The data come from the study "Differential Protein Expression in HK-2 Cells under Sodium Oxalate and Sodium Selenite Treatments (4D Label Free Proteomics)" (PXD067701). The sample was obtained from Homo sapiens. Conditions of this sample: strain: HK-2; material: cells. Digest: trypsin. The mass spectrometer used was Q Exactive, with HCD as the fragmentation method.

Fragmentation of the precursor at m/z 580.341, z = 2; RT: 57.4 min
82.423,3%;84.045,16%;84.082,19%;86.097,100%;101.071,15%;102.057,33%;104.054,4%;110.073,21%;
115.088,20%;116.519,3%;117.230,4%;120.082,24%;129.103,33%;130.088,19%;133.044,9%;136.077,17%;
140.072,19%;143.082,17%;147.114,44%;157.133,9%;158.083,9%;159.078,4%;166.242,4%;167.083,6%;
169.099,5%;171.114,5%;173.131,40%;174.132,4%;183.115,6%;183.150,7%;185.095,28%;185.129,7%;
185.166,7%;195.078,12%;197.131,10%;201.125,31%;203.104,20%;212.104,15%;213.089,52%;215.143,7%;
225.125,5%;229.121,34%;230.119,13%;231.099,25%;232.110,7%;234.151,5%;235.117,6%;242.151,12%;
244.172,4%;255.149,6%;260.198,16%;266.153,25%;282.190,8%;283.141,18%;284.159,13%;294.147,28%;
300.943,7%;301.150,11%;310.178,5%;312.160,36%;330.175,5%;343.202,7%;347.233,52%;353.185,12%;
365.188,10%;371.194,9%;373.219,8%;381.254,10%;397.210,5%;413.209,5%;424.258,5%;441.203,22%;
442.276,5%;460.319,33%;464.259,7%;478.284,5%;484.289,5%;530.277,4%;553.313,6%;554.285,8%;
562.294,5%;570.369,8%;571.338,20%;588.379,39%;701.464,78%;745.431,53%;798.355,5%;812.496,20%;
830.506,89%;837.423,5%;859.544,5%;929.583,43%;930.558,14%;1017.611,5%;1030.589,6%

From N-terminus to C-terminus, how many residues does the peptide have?
10 residues in total.

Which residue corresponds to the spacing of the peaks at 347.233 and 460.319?
Gap of 113.086 observed, consistent with residue mass 113.084 for leucine or isoleucine (L/I).

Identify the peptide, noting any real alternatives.
ETVELQISLK 0.99

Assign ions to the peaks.
m/z 86.097: imm. L/I
m/z 830.506: y(7)
m/z 701.464: y(6)
m/z 213.089: b(2)-H2O
m/z 347.233: y(3)
m/z 147.114: y(1)
m/z 929.583: y(8)
m/z 173.131: int(TV-CO)
m/z 588.379: y(5)
m/z 312.160: b(3)-H2O
m/z 229.121: int(VE)
m/z 102.057: a(1)
m/z 129.103: y(1)-H2O
m/z 460.319: y(4)
m/z 201.125: int(TV)
m/z 231.099: b(2)
m/z 441.203: b(4)-H2O
m/z 571.338: precursor-H2O^2
m/z 812.496: y(7)-H2O
m/z 203.104: a(2)
m/z 84.082: imm. K-NH3
m/z 130.088: y(1)-NH3
m/z 260.198: y(2)
m/z 84.045: imm. E-H2O
m/z 101.071: imm. Q
m/z 353.185: int(ELQ-H2O)
m/z 242.151: int(LQ)
m/z 371.194: int(ELQ)
m/z 554.285: b(5)-H2O
m/z 570.369: y(5)-H2O
m/z 183.115: int(TV-H2O)
m/z 330.175: b(3)
m/z 174.132: int(TV-CO) iso1

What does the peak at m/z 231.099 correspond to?
The peak at m/z 231.099 is the ion b(2), which here means the first 2 residues (ET), charge 1+.

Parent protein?
Large ribosomal subunit protein uL1 (RPL10A, P62906), residues 30 to 39.